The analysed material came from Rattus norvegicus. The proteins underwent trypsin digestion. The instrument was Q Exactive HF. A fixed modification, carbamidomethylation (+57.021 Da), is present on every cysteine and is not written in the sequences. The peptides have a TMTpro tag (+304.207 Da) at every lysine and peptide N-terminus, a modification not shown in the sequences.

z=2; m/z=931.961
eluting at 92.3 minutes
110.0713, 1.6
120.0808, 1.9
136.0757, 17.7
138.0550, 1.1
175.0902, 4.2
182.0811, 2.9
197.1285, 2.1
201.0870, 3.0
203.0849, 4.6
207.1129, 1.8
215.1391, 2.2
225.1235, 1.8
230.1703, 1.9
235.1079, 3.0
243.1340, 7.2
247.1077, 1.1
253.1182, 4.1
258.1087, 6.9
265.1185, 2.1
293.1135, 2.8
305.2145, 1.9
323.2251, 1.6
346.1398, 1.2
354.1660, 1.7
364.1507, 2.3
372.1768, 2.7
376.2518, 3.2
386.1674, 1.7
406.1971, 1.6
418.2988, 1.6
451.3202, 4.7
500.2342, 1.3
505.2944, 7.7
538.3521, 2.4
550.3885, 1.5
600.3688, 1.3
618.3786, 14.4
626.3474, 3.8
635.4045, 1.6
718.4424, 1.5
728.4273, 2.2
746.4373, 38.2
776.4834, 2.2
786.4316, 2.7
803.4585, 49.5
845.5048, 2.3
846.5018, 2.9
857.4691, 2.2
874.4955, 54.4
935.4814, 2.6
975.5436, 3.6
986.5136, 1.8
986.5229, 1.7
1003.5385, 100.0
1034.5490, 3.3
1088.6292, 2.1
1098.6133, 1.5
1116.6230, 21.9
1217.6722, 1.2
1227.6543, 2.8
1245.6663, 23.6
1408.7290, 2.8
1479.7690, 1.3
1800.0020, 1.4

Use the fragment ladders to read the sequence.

Precursor neutral mass is 1861.907 Da (m/z 931.961, charge state 2+).

b-ion series, N-terminus onward, starting at 1.007 (a proton):
b1 376.2518: +375.2445 = A with the terminal +304.21
b2 505.2944: +129.0426 = E
b3 618.3786: +113.0842 = L/I
b4 746.4373: +128.0587 = Q
b5 803.4585: +57.0212 = G
b6 874.4955: +71.0370 = A
b7 1003.5385: +129.0430 = E
b8 1116.6230: +113.0845 = L/I
b9 1245.6663: +129.0433 = E
b10 1408.7290: +163.0627 = Y
b11 1479.7690: +71.0400 = A
(MH+ - H2O) less the final b ion: 365.14 = a gap, left open

Together the steps give AELQGAELEYA{365.14}, with each open stretch written as its mass. L is written for L/I.

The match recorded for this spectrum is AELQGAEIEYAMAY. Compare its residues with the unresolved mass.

365.14 = MAY (calculated 365.141)
Total: 1861.909 Da calculated, 1861.907 Da from the precursor.

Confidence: 0.99
Ion assignments: 136.0757 is imm. Y; 175.0902 is internal AM-28; 182.0811 is y1; 201.0870 is internal AE; 203.0849 is internal AM; 215.1391 is internal EL-28; 225.1235 is internal EL-18; 235.1079 is y2-18; 243.1340 is internal EL; 253.1182 is y2; 258.1087 is internal GAE; 265.1185 is internal EY-28; 293.1135 is internal EY; 305.2145 is intact tag; 346.1398 is internal EYA-18; 354.1660 is internal EIE-18; 364.1507 is internal EYA; 372.1768 is internal EIE; 376.2518 is b1; 386.1674 is internal QGAE; 406.1971 is internal IEY; 505.2944 is b2; 600.3688 is b3-18; 618.3786 is b3; 718.4424 is a4; 728.4273 is b4-18; 746.4373 is b4; 786.4316 is b5-17; 803.4585 is b5; 846.5018 is a6; 857.4691 is b6-17; 874.4955 is b6; 975.5436 is a7; 986.5136 is b7-17; 1003.5385 is b7; 1088.6292 is a8; 1098.6133 is b8-18; 1116.6230 is b8; 1217.6722 is a9; 1227.6543 is b9-18; 1245.6663 is b9; 1408.7290 is b10; 1479.7690 is b11